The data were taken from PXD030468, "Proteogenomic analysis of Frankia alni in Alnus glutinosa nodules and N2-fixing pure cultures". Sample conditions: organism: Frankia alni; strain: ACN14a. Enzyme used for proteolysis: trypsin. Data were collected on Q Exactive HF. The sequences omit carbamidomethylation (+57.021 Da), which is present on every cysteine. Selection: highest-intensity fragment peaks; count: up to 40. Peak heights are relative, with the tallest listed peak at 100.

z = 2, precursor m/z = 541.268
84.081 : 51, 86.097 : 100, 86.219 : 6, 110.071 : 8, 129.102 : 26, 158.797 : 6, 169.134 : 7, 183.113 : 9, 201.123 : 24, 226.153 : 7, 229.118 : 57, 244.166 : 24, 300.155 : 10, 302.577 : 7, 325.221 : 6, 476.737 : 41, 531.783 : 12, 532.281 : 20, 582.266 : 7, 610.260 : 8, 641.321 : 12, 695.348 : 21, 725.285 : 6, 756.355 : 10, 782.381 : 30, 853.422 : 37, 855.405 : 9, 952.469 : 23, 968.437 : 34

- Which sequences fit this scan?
  IDASANEHPK, very high, 99%

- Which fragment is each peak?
  Imm-K-NH3	84.08
Imm-L/I	86.10
Imm-H	110.07
y1-H2O	129.10
a2	201.12
y2-H2O	226.15
b2	229.12
y2	244.17
b3	300.16
y6	695.35
y7	782.38
y8	853.42
y9	968.44

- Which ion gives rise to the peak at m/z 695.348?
  The identity of the m/z 695.348 peak is y6: the last 6 residues (ANEHPK), charge 1+.

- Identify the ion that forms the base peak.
  What appears at m/z 86.097 is Imm-L/I, namely the immonium ion of leucine or isoleucine.

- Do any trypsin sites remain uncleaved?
  Zero.